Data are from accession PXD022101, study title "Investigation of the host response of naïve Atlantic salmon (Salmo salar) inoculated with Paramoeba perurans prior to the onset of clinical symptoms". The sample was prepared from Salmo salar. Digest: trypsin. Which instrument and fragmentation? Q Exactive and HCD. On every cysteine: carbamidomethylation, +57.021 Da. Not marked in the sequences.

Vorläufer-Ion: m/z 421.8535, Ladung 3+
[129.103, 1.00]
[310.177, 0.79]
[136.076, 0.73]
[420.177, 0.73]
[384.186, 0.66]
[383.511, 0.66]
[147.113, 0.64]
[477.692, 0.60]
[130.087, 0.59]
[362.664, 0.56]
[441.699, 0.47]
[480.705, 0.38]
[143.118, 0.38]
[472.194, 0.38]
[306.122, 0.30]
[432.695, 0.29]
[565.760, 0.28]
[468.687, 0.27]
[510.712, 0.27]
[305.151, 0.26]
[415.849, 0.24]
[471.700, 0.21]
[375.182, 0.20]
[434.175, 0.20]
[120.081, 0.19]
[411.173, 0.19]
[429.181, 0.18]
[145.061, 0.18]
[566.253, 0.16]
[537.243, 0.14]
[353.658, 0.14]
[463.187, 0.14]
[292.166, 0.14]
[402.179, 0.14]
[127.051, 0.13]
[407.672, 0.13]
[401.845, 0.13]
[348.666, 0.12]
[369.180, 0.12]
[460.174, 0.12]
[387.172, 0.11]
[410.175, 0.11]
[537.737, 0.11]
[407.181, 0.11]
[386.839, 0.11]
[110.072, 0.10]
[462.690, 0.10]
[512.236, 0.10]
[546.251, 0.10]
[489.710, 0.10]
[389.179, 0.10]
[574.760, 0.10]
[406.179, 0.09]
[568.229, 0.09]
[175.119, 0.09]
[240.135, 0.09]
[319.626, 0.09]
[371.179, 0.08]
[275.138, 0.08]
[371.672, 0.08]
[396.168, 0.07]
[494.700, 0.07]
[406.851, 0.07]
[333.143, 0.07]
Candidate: DGLESVISDYK, carrying a potassium ion in place of a proton (+37.956 Da) at an undetermined site
How sure: highly likely, 90%
Other contenders: none
From protein: Complement C5 isoform X1 (c5, A0A1S3PRG9)
Fragment assignments: 129.103 y1-18, 130.087 y1-17, 136.076 immonium Y, 145.061 a2, 147.113 y1, 292.166 y2-18, 310.177 y2, 383.511 y10^3, 415.849 precursor-18^3, 480.705 y8-18^2, 489.710 y8^2, 512.236 y4, 537.243 y9-18^2, 537.737 y9-17^2, 546.251 y9^2, 565.760 y10-18^2, 566.253 y10-17^2, 574.760 y10^2